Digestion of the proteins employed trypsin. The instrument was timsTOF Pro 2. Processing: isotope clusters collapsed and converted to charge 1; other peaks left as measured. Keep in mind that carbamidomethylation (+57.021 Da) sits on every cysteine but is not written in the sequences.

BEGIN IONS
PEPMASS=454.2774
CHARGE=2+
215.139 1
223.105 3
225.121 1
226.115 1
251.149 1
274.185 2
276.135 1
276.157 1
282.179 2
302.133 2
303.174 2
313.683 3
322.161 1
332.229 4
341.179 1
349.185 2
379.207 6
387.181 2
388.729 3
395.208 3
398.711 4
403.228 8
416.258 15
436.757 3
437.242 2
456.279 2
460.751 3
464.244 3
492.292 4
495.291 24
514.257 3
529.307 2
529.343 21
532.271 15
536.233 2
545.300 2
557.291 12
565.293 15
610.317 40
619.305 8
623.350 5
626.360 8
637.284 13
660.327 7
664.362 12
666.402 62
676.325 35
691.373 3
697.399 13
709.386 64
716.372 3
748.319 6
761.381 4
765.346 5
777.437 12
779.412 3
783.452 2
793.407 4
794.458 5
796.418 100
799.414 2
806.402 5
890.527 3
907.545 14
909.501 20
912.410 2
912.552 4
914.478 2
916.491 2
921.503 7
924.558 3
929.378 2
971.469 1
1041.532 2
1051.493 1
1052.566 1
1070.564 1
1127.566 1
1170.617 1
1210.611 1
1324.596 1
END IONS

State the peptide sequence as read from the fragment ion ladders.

Precursor (2+) at m/z 454.2774: neutral mass 906.540 Da.

y ions: C-terminus first, starting mass water plus a proton (19.018):
y2 303.174: +284.156 = a gap that fits Q + R (order open)
y3 416.258: +113.084 = L/I
y4 529.343: +113.085 = L/I
y5 666.402: +137.059 = H
y6 794.458: +128.056 = Q
From the last y ion up to MH+: 113.09 = L/I

b-ion ladder, read starting at the N-terminus, from a single proton (1.007):
b? 379.207: +378.200 = a gap, left open
b? 492.292: +113.085 = L/I
End of the b ladder to MH+ - H2O: 397.24 = a gap, left open

These singly charged ions give only part of the sequence: LQHLL[gap 284.156]. Leu and Ile weigh the same, so both are written L.

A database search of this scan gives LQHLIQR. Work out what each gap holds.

QR accounts for the 284.156 gap (calc. 284.160).
Total: 906.540 Da calculated, 906.540 Da from the precursor.

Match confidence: probable, 95%
Peaks accounted for:
- y5, 666.402
- y4, 529.343
- y3, 416.258
- precursor, 907.545
- y6-NH3, 777.437
- b3, 379.207
- y6, 794.458
- b4, 492.292
- y2, 303.174
- b2-NH3, 225.121